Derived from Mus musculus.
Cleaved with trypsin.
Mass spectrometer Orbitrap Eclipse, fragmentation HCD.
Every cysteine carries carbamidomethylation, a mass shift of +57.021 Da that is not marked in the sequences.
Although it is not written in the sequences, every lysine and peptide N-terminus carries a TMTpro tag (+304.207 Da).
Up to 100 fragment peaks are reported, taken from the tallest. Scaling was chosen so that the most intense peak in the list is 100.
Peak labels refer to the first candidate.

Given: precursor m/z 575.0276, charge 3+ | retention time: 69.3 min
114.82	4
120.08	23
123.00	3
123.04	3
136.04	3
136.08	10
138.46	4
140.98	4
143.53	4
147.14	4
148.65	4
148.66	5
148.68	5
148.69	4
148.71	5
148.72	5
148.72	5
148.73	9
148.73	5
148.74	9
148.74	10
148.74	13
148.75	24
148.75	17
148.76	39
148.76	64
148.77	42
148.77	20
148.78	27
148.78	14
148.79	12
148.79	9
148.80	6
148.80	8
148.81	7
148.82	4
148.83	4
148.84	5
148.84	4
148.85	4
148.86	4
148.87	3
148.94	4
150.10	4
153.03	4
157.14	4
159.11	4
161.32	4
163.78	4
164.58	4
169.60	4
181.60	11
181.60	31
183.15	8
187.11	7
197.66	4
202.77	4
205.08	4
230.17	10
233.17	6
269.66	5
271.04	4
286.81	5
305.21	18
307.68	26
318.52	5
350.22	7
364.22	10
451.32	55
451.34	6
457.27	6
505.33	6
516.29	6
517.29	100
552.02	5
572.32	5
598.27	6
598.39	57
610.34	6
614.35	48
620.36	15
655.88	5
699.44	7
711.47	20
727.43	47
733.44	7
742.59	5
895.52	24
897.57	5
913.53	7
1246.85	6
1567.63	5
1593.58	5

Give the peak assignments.
120.08 [F immonium], 305.21 [tag ion], 451.32 [y1], 517.29 [b2], 598.39 [y2], 614.35 [b3], 699.44 [a4], 711.47 [y3], 727.43 [b4], 895.52 [b6-H2O], 897.57 [y5], 913.53 [b6]

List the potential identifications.
PDPIVSVIFK
P(correct): 99%
Not ruled out: none close

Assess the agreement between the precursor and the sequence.
The theoretical m/z is 575.0265, which gives an error of +1.9 ppm.

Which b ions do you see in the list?
b2, b3, b4 and b6.

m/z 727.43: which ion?
The ion observed at m/z 727.43 is b4. It represents the first 4 residues (PDPI), charge 1+.